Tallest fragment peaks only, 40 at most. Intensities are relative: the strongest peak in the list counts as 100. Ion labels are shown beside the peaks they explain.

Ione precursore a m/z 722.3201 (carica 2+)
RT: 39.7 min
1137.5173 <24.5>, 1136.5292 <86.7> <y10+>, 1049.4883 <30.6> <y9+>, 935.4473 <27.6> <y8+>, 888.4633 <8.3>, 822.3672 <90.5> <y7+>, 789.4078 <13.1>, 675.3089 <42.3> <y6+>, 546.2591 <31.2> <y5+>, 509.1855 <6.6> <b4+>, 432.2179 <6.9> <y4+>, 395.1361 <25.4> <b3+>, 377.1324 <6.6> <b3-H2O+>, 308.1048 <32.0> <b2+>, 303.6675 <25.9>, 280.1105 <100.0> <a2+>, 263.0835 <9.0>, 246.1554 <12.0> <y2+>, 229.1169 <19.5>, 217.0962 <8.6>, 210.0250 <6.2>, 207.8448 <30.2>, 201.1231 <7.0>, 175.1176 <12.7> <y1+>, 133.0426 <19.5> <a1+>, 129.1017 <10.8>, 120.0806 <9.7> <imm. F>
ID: C(cam)FSNLFENGEAR (confidence 99%)
Chemical formula: C61H90N18O21S
Theoretical neutral mass: 1442.6249 Da
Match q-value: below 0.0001
Protein: Isoleucine--tRNA ligase (ileS, A0A102JTT3)
Residues: 931-942
Measured neutral mass: 1442.626 Da
Order not fixed by the main ion series: C1-F2, G9-E10

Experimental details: The sample was taken from Burkholderia sp. H5.7(2011). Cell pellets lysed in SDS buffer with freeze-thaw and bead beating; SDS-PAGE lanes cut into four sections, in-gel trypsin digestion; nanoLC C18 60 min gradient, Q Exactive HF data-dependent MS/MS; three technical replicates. Conditions of this sample: strain: SRS-46; genome: SAMN08567954; material: cells; treatment: uranyl nitrate; dose: 1000 µM uranium; time: 1 day; medium: 4 M medium with 0.04% yeast extract. Enzymatic digestion was performed using trypsin.